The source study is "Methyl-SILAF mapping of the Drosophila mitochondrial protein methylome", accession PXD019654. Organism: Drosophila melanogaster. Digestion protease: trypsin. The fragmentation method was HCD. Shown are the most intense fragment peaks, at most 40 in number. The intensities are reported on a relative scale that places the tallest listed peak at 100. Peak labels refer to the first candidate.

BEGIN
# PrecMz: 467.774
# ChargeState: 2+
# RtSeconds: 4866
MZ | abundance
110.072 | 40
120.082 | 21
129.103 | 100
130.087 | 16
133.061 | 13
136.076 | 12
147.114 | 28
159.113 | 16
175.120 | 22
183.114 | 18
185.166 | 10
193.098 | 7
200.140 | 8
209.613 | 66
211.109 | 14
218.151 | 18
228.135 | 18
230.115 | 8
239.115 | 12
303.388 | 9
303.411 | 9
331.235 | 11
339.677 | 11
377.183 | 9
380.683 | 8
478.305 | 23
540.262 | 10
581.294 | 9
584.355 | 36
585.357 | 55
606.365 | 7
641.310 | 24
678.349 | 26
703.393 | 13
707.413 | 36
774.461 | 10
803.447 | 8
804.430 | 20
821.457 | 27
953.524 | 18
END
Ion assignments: y1 at 147.114, y2 at 218.151, y3 at 331.235, y4 at 478.305, y5 at 606.365, y6 at 707.413, y7 at 821.457, b2 at 228.135, y1-H2O at 129.103, y1-NH3 at 130.087, y7-H2O at 803.447, y7-NH3 at 804.430, b2-NH3 at 211.109, a2 at 200.140, internal TQF at 377.183, imm F at 120.082
Possible sequences:
1. LNTQFLAK (99%)
Calculated mass: 933.5284 Da; Share of listed intensity explained: 44%; Bond coverage: 7 of 7; Neutral mass: 933.533 Da